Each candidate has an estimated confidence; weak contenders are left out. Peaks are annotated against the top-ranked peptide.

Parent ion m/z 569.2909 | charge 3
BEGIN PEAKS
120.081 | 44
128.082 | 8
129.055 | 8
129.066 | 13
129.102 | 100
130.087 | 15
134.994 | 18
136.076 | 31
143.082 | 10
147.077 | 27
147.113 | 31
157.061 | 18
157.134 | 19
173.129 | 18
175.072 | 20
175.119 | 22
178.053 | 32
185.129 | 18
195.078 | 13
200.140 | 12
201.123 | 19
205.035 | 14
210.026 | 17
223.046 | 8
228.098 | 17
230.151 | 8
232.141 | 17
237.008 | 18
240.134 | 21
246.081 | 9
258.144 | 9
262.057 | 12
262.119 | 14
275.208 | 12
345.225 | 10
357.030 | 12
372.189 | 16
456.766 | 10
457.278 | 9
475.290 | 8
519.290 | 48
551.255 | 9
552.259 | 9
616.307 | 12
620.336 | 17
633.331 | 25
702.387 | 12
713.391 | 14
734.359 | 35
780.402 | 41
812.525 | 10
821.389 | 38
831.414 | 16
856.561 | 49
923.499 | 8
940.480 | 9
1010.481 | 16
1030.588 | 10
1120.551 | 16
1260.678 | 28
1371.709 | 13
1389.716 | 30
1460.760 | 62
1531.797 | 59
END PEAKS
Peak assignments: 129.10 y1-18 | 130.09 y1-17 | 147.08 a2 | 147.11 y1 | 157.06 b2-18 | 175.07 b2 | 228.10 b3-18 | 275.21 y2 | 457.28 y4-18 | 475.29 y4 | 1030.59 y9 | 1260.68 y11 | 1371.71 y12-18 | 1389.72 y12 | 1460.76 y13 | 1531.80 y14
Best hit: SSAAETEAEKQVAEKK
Confidence: 99%
Runners-up: n/a
Modifications: none; Formula: C70H120N20O29; Calculated mass: 1704.8530 Da; Share of listed intensity explained: 35%; Bond coverage: 8 of 15; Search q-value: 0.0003; Taxon: Saccharomyces cerevisiae

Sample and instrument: Organisms in this study: Chlamydomonas reinhardtii and Saccharomyces cerevisiae. Proteolysis was carried out with trypsin. Spectrometer: Q Exactive HF. Fragments with a clear isotope pattern were recalculated as singly charged ions.